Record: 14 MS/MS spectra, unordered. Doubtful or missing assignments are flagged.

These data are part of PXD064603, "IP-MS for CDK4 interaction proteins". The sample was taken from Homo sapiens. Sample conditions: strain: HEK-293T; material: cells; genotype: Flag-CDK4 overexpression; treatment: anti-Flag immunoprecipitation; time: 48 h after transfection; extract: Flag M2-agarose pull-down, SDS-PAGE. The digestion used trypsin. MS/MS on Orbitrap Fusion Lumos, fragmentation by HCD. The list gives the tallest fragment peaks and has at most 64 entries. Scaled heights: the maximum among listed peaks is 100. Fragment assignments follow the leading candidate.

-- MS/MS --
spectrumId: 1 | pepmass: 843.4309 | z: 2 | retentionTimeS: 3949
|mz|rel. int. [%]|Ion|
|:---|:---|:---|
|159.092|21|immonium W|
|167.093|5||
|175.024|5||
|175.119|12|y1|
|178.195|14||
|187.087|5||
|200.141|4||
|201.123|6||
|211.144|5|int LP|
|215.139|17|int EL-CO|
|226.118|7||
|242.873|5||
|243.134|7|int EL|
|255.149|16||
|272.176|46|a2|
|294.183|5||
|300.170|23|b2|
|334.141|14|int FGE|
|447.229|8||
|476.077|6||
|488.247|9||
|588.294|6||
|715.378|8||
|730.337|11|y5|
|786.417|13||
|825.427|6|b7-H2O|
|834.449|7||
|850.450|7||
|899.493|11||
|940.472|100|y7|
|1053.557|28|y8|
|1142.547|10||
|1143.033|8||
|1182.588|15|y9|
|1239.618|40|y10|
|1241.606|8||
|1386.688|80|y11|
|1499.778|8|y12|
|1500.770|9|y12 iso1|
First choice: WLFGELPLC[Propionamide]YFAR - 70%

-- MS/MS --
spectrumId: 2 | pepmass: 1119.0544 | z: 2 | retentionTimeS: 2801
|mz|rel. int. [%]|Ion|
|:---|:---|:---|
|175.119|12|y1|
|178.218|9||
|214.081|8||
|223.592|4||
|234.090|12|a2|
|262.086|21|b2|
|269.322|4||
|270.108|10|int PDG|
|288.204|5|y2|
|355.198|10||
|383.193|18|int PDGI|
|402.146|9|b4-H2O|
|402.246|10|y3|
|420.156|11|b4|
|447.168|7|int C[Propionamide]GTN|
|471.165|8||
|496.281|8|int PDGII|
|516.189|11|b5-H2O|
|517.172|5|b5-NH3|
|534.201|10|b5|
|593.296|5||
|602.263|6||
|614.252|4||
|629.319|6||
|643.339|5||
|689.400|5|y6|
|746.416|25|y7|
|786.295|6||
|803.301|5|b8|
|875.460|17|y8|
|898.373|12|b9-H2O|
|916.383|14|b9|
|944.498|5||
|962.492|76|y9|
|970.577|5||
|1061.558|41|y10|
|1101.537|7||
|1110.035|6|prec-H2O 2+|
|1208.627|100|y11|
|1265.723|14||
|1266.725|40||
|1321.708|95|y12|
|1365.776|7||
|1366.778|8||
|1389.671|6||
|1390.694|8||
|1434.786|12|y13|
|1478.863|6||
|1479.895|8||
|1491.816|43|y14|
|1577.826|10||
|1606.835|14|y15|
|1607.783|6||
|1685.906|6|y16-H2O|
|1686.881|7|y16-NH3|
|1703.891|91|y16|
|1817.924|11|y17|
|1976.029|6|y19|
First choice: SC[Propionamide]GTNPDGIIFVSEGSTVNLR - 75%

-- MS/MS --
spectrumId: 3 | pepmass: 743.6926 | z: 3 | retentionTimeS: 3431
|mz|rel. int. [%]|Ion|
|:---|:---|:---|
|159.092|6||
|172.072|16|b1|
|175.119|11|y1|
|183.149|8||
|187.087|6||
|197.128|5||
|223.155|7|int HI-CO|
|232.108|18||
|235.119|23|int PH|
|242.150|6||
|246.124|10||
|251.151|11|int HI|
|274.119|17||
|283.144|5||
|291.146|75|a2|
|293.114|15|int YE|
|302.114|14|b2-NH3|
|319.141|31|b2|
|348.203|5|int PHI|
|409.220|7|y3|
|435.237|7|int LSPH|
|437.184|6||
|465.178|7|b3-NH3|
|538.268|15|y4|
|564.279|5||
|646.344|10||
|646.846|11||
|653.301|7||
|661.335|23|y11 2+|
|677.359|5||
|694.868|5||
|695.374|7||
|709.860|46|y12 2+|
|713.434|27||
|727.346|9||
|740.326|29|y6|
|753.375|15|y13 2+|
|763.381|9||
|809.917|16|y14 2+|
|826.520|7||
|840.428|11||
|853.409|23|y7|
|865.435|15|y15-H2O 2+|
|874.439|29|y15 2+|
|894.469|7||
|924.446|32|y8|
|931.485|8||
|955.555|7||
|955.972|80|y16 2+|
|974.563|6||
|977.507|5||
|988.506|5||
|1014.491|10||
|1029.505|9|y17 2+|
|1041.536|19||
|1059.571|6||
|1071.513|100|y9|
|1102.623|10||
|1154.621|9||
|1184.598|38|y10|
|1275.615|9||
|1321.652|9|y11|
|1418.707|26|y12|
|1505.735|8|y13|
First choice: [Carbamidomethyl]-NFYELSPHIFALSDEAYR - 80%

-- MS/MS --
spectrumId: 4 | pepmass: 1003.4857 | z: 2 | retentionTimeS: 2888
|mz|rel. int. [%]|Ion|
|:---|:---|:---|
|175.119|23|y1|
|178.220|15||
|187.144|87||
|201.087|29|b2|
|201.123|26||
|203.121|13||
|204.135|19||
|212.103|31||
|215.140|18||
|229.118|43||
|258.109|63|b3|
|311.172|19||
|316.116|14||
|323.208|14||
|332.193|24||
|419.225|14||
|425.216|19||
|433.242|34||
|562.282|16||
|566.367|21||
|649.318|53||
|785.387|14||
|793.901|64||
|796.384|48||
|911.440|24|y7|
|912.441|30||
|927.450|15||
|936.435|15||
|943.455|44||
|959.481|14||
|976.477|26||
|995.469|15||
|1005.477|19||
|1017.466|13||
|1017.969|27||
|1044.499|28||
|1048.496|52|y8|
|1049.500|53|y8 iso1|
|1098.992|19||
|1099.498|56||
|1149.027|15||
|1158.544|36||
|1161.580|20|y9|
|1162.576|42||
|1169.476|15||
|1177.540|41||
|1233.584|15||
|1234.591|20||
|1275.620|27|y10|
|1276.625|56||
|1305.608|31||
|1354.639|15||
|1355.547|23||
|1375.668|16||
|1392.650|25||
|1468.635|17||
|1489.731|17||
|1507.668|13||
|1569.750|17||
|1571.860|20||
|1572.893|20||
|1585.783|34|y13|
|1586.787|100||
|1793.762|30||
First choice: [Formyl]-TAGYPNVNIHNFTTSWR - 30%; else T[Formyl]AGYPNVNIHNFTTSWR - 5%

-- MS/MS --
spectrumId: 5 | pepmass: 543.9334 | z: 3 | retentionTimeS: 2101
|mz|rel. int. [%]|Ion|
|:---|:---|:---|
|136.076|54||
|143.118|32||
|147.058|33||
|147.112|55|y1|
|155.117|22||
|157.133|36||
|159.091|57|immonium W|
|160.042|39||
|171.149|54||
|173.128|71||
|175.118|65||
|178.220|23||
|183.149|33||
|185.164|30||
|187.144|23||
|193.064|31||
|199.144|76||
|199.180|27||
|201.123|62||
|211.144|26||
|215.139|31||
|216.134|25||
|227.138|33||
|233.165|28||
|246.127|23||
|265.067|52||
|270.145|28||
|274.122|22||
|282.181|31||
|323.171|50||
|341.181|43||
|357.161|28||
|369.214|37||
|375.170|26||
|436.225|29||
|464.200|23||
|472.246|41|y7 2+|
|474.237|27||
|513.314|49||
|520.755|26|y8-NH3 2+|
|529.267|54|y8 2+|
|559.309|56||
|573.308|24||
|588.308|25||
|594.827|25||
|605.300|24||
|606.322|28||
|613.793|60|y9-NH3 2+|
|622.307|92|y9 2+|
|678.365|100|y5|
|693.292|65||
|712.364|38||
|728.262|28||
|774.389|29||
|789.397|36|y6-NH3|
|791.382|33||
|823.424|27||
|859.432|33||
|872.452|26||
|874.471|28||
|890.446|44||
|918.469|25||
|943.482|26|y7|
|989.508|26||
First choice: EGSIWNHQPC[Propionamide]FLK - 25%

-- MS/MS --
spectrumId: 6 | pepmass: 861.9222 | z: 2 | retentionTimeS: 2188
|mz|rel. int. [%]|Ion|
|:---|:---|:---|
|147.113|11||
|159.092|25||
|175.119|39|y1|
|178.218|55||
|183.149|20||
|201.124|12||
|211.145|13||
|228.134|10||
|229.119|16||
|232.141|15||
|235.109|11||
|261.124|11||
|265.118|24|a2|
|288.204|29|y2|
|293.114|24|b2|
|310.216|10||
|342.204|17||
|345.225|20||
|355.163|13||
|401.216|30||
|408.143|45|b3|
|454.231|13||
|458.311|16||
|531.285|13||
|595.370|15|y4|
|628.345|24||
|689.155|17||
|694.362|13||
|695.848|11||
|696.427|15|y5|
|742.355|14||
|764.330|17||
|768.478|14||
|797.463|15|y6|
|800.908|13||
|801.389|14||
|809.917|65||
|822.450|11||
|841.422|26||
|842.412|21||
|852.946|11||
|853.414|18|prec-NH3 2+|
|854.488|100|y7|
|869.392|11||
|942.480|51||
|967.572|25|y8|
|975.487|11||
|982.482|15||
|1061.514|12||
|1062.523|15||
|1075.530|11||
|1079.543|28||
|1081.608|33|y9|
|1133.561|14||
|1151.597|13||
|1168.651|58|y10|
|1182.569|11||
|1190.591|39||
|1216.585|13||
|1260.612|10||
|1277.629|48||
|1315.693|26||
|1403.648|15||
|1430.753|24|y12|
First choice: YEDFSNLGTTH[Carbamidomethyl]LLR - 30%

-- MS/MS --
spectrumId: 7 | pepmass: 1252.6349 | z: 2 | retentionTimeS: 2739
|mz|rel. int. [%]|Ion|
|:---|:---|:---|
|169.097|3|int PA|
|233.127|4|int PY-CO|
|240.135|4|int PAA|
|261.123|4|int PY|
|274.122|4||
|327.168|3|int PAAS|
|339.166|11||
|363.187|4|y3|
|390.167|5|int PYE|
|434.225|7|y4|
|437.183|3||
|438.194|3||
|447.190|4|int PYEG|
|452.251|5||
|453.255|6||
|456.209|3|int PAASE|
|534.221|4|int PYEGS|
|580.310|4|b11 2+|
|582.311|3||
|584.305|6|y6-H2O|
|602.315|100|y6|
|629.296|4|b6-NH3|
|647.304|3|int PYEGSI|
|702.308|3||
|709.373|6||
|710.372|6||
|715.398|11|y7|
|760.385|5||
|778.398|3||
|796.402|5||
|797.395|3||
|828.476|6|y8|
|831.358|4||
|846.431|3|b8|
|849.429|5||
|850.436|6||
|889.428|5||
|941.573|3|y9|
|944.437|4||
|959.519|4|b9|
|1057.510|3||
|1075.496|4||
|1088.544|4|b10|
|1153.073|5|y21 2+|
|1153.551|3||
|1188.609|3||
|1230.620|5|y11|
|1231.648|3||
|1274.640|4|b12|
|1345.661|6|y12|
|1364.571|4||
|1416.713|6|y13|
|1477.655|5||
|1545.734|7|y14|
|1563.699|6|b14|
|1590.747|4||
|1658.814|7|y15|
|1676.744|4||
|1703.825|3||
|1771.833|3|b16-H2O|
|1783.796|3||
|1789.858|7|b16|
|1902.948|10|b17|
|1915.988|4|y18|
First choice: AKPYEGSILEADC[Propionamide]DILIPAASEK - 70%

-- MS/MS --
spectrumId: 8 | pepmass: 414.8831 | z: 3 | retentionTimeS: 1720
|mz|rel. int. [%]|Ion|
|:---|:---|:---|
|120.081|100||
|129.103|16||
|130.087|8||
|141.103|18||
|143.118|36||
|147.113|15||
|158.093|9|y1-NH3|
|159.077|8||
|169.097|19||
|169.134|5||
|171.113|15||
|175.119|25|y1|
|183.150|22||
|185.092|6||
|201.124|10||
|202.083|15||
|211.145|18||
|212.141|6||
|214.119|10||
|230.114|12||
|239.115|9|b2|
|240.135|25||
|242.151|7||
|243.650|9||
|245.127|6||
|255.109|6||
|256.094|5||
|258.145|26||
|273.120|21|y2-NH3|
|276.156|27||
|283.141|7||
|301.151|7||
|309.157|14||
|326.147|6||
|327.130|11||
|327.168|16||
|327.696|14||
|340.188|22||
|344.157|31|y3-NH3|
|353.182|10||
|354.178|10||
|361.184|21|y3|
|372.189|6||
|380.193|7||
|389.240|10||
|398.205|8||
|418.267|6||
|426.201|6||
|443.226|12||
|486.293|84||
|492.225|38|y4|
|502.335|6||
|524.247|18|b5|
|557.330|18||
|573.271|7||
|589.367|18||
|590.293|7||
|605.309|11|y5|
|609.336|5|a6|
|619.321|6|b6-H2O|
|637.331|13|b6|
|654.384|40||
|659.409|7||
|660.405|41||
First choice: HTVGELLMADR with an M+1 precursor - 99%
Modifications: none | Bond coverage: 6 of 10

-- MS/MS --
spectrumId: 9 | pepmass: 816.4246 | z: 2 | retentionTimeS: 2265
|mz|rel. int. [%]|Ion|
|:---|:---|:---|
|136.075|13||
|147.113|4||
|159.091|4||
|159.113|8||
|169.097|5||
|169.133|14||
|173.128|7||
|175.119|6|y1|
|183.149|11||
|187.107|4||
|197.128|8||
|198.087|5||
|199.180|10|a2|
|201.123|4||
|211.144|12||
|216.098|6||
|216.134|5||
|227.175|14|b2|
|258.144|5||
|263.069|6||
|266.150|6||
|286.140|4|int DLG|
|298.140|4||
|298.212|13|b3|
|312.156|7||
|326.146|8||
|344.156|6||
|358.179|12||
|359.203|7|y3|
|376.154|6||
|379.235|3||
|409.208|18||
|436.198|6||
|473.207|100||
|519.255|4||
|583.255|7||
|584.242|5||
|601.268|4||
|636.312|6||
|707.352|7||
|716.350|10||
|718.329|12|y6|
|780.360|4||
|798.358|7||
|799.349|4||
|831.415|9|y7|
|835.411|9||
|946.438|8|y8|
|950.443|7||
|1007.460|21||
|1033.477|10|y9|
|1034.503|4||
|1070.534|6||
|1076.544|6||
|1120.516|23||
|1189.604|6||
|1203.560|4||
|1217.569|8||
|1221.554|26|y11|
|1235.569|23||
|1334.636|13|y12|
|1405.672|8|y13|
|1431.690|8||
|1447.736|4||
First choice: LLALTSSDLGC[Propionamide]QPSR - 70%

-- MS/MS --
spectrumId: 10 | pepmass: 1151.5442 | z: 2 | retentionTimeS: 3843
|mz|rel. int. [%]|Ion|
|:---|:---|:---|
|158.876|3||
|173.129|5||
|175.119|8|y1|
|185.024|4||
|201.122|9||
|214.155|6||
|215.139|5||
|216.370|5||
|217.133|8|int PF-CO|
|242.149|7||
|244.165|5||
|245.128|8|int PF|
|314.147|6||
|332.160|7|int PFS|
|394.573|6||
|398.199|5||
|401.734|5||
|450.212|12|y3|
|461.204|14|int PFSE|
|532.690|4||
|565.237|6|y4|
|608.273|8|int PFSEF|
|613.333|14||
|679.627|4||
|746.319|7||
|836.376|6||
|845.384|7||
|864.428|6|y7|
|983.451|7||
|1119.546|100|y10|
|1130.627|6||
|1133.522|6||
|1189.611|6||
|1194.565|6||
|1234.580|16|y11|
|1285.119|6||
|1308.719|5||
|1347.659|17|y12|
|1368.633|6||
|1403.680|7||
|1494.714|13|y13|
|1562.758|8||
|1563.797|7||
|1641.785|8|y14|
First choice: EAPFSEFFLDPGTSVLDTC[Propionamide]R - 40%

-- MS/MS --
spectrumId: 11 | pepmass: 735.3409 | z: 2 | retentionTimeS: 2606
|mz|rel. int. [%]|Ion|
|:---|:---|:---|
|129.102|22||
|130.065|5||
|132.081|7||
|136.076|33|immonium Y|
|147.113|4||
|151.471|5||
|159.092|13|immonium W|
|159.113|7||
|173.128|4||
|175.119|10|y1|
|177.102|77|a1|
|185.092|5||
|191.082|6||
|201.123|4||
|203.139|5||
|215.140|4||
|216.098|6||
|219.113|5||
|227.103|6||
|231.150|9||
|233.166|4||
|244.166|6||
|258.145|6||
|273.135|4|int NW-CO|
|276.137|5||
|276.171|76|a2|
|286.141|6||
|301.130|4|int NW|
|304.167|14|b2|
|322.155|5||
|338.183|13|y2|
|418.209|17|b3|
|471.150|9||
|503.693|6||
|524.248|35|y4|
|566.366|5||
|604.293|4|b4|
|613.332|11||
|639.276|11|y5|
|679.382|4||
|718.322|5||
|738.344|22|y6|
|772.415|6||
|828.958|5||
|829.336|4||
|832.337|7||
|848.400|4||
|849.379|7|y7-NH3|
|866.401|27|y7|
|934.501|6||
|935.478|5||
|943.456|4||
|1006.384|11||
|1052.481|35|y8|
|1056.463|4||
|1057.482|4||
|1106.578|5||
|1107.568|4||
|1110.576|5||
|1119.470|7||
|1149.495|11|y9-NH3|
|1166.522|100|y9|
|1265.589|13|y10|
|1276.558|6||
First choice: [Carbamidomethyl]-FVNWQVDGEYR - 85%
Modifications: carbamidomethylation on the N-terminus | Bond coverage: 9 of 10

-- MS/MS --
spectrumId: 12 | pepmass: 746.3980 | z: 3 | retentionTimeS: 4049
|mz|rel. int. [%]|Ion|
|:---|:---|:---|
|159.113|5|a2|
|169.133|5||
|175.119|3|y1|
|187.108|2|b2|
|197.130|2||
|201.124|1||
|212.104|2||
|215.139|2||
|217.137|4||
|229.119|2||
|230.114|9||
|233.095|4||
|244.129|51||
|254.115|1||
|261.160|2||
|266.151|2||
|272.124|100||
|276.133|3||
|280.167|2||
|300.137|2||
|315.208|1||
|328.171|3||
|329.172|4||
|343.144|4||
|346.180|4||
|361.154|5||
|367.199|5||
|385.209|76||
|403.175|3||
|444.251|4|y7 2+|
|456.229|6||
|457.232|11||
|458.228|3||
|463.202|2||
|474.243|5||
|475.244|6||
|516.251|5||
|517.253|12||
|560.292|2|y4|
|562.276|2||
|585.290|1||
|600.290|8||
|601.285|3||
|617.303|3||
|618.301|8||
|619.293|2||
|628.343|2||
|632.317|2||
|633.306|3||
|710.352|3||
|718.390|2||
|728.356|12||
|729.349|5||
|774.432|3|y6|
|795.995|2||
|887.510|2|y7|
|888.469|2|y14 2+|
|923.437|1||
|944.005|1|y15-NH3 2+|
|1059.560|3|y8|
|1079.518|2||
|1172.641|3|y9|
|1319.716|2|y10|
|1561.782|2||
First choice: SVFQTINQFLD[Carbamidomethyl]LTLFTHR - 40%

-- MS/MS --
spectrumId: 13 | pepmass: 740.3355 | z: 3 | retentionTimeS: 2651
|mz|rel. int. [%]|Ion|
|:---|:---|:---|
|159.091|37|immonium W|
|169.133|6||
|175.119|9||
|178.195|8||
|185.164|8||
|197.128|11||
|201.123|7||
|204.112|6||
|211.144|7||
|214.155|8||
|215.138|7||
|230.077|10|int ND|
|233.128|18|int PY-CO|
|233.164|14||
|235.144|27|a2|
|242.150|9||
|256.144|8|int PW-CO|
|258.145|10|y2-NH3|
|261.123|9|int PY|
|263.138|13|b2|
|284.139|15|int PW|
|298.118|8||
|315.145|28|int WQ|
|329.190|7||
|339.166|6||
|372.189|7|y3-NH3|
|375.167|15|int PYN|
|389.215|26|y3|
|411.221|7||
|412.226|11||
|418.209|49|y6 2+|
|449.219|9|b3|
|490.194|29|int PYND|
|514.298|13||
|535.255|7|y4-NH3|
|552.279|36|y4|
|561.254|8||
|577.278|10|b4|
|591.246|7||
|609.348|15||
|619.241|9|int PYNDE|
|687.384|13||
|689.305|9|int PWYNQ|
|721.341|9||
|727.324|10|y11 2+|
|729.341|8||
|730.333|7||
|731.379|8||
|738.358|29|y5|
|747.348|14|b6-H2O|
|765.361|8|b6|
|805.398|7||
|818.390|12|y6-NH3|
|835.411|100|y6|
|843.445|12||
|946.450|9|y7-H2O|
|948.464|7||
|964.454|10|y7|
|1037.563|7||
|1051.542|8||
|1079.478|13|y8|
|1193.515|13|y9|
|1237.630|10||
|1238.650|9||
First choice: YVWQSTPYNDEPWYNQK with an M+1 precursor - 99%
Modifications: none | Bond coverage: 11 of 16

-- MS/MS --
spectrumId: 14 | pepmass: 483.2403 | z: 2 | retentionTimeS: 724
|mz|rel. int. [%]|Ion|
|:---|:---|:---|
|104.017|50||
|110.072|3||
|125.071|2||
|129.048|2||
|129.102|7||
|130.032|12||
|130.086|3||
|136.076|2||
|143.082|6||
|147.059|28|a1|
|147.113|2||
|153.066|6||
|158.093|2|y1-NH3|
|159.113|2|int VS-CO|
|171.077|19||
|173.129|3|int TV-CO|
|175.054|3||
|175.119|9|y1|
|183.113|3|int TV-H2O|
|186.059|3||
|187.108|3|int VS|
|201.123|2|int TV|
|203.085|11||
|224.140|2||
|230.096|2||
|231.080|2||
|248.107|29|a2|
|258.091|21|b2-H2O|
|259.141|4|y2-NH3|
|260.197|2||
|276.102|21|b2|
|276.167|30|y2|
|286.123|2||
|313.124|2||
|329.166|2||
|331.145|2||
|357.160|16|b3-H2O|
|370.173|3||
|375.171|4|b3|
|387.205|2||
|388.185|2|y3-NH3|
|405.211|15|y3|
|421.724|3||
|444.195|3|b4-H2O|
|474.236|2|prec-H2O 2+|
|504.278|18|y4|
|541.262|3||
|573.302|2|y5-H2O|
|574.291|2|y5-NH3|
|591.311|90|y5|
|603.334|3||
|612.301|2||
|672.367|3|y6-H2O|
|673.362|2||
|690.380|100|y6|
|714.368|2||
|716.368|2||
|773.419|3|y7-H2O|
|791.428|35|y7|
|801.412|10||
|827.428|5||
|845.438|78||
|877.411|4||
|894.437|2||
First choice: C[Propionamide]TVSVETR - 90%
Modifications: propionamide on C1 | Bond coverage: 7 of 7